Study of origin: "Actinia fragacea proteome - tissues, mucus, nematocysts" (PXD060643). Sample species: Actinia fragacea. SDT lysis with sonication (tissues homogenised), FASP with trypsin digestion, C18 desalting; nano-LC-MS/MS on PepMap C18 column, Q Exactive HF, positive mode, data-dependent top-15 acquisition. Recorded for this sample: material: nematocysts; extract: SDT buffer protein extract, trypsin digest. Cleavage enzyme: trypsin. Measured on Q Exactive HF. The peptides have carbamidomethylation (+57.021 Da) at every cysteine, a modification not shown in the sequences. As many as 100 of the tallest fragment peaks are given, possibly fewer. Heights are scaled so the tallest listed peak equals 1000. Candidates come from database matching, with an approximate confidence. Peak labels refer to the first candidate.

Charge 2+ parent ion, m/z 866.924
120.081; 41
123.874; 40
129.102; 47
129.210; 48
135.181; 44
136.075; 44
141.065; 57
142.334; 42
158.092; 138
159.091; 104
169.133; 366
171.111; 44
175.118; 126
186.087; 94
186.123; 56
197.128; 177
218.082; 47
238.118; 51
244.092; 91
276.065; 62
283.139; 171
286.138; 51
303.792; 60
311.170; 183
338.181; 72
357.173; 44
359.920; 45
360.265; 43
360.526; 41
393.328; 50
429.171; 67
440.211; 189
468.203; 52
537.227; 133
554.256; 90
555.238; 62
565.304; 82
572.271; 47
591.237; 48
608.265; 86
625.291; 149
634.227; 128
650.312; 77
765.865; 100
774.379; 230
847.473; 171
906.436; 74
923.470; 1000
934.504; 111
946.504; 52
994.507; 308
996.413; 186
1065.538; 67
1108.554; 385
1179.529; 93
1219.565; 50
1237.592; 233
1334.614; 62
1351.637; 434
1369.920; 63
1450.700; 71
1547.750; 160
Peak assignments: 175.118 y1 | 338.181 y2 | 565.304 y4 | 923.470 y7 | 994.507 y8 | 1108.554 y9 | 1237.592 y10 | 1351.637 y11 | 1450.700 y12 | 1547.750 y13 | 774.379 y13^2 | 186.087 b2 | 283.139 b3 | 625.291 b6 | 906.436 y7-NH3 | 1334.614 y11-NH3 | 765.865 y13-NH3^2 | 608.265 b6-NH3 | 158.092 a2 | 169.133 int. PV-CO | 197.128 int. PV | 244.092 int. NE | 311.170 int. PVN | 429.171 int. NENA | 440.211 int. PVNE | 554.256 int. PVNEN | 120.081 imm F | 136.075 imm Y
Candidates, best first:
  NAPVNENAPNFNIYR [50%]
  NAPVNENAPNFNLYR [50%]
I/L variants: identical fragment masses.